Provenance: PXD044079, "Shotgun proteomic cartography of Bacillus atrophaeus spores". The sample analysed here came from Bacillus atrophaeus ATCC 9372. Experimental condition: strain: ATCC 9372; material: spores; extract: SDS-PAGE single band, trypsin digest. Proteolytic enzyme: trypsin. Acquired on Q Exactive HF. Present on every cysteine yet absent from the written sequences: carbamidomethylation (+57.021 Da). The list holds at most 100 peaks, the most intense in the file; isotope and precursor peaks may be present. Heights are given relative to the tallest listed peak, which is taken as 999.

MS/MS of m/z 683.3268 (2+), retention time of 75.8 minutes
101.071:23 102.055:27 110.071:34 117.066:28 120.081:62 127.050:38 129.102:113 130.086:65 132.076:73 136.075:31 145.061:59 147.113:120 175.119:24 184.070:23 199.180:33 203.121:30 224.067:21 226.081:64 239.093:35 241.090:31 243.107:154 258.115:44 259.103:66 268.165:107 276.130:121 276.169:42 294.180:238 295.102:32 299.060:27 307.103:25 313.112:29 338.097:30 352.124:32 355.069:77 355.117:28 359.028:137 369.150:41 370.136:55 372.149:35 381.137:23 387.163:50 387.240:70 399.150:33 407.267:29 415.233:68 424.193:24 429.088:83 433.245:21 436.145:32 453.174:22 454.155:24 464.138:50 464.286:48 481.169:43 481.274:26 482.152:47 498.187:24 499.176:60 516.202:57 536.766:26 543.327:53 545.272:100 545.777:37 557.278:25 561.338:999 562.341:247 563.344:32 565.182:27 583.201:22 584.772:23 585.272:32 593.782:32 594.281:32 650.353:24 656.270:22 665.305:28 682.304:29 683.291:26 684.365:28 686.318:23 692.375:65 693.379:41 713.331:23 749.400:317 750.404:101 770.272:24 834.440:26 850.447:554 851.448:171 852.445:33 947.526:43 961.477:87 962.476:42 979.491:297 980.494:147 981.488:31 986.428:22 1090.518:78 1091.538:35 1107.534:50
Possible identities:
#1 GSNQETGMPGLFK (99%)
Modifications: none | Calculated mass: 1364.6395 Da | Mass error: -0.3 ppm | Cleavages seen: 11 of 12 | Protein: Aryl-phospho-beta-d-glucosidase (BATR1942_20385, A0ABM5M498) | Protein positions: 326-338 | Organism: Bacillus atrophaeus | Neutral mass: 1364.639 Da | Order not fixed by the main ion series: G1-S2
Matched peaks:
101.071,imm. Q
102.055,imm. E
117.066,a2
120.081,imm. F
127.050,b2-H2O
129.102,y1-H2O
130.086,y1-NH3
145.061,b2
147.113,y1
241.090,b3-H2O
243.107,int. NQ
259.103,b3
268.165,int. PGL
276.169,y2-H2O
294.180,y2
369.150,b4-H2O
370.136,b4-NH3
372.149,int. NQE
387.163,b4
407.267,y3
415.233,int. PGLF
464.286,y4
499.176,b5-NH3
516.202,b5
545.272,y10-H2O^2+
545.777,y10-H2O^2+ 13C
561.338,y5
562.341,y5 13C
563.344,y5 13C2
692.375,y6
693.379,y6 13C
749.400,y7
750.404,y7 13C
850.447,y8
851.448,y8 13C
852.445,y8 13C2
961.477,y9-H2O
962.476,y9-H2O 13C
979.491,y9
980.494,y9 13C
1090.518,y10-NH3